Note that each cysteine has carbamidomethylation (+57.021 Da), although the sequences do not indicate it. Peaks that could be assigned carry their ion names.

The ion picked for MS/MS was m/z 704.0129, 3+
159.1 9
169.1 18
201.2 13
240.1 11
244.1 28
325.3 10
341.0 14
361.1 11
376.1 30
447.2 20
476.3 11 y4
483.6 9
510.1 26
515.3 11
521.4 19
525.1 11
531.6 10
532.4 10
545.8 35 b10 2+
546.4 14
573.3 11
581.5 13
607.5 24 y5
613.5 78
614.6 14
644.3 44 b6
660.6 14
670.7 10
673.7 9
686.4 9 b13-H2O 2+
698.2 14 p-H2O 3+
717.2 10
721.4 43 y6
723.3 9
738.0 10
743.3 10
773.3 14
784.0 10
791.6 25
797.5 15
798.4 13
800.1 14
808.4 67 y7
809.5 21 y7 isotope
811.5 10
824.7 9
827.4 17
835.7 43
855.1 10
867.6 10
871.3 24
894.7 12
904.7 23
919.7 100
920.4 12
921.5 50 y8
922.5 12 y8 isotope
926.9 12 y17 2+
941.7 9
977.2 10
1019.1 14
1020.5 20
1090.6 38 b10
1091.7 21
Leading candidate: TRDGITPYDAVISNMDSVR
Estimated confidence: confident
PTMs: none
Chemical formula: C88H144N26O32S
Monoisotopic mass: 2109.0161 Da
Explained intensity: 30%
Backbone bonds with an ion: 8 of 18
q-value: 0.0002
Precursor neutral mass: 2109.017 Da
Order taken from the database: T1-R2, D3-T6, P7-A10, D16-R19

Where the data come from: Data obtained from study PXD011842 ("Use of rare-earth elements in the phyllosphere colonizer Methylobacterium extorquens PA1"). Sample species: Methylorubrum extorquens PA1. Sample details: strain: PA1; material: bacterial cells. Proteolytic enzyme: trypsin. The peptide ions were fragmented by HCD; the mass spectrometer was Orbitrap Fusion. Fragments were measured at unit resolution, so match them within 0.5 m/z.